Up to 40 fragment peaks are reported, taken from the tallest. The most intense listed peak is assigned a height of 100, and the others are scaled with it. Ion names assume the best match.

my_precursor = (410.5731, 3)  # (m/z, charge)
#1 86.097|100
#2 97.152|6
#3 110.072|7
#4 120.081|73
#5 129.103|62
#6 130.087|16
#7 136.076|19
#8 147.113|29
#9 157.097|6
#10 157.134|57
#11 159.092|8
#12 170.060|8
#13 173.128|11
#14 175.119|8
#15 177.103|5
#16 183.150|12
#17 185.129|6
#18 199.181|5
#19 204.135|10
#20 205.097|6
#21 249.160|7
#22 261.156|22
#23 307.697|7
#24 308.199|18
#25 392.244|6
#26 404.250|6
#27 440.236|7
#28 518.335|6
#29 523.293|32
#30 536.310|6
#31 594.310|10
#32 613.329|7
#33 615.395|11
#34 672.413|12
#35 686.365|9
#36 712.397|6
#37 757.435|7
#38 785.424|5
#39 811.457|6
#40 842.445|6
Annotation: y(1) +R = 175.119; y(4) +GAH = 440.236; y(6) +GP = 594.310; imm L/I = 86.097; imm H = 110.072
Peptide matches:
- LQALPIGPGAHR: toss-up, 50%

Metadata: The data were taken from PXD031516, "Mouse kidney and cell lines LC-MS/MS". The sample was taken from Mus musculus. The sample: genotype: wild type. The peptides come from proteins digested with trypsin. The fragments were produced by HCD.